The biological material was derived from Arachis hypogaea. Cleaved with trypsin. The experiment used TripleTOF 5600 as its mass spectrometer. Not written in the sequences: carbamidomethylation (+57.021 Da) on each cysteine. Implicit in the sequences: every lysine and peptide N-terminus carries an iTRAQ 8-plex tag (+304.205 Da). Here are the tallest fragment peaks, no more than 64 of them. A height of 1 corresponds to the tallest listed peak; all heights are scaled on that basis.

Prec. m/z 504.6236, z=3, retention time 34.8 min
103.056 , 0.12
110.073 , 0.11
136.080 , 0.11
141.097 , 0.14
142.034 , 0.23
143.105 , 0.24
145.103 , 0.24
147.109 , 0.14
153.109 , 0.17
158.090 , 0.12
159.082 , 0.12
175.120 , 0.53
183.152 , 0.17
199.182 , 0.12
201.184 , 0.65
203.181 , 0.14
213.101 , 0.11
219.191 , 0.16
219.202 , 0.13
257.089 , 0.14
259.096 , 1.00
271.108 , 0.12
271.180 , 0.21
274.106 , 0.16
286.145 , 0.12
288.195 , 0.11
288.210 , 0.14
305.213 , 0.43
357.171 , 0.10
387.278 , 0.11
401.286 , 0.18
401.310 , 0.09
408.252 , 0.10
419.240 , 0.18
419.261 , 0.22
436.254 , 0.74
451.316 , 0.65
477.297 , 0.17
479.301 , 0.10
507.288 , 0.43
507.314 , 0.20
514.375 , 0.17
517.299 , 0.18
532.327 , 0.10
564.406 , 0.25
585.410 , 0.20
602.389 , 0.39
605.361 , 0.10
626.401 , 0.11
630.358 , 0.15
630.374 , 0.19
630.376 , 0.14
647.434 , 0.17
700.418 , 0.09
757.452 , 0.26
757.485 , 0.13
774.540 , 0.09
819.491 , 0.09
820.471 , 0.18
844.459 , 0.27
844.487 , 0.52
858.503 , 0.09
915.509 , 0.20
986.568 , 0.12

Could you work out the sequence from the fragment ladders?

Neutral precursor mass: 1510.849 Da, from m/z 504.6236 at charge 3+.

y series, read from the C-terminus, beginning at water plus a proton (19.018):
y1 175.120: +156.102 = R
y3 401.286: +226.166 = perhaps L/I + L/I
y4 514.375: +113.089 = L/I
y5 585.410: +71.035 = A
y7 757.452: +172.042 = a gap that fits D + G (order open)
y8 858.503: +101.051 = T
Last y ion to whole peptide (MH+): 653.35 = a gap that fits W + Y, after taking off the terminal +304.21 (order open)

We read the b series from the N-terminus, starting from a proton (1.007):
b1 436.254: +435.247 = M with the terminal +304.21
b2 507.288: +71.034 = A

From b 507.288, y 858.503 and the neutral mass: 147.07 = F

The steps fix MAFT[172.042 Da]AL[226.166 Da]R, where a mass stands for residues that they leave open. L stands for leucine or isoleucine, which have the same mass.

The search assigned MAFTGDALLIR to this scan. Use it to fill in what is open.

172.042 Da is GD, whose residues add up to 172.048.
226.166 Da is LI, whose residues add up to 226.168.
Peptide mass: 1510.848 Da (calculated).

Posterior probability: 99%
Ion assignments: 158.090: y1-NH3; 175.120: y1; 271.180: y2-NH3; 274.106: internal-TGD; 305.213: whole tag; 401.286: y3; 408.252: a1; 436.254: b1; 479.301: a2; 507.288: b2; 514.375: y4; 585.410: y5; 757.452: y7; 858.503: y8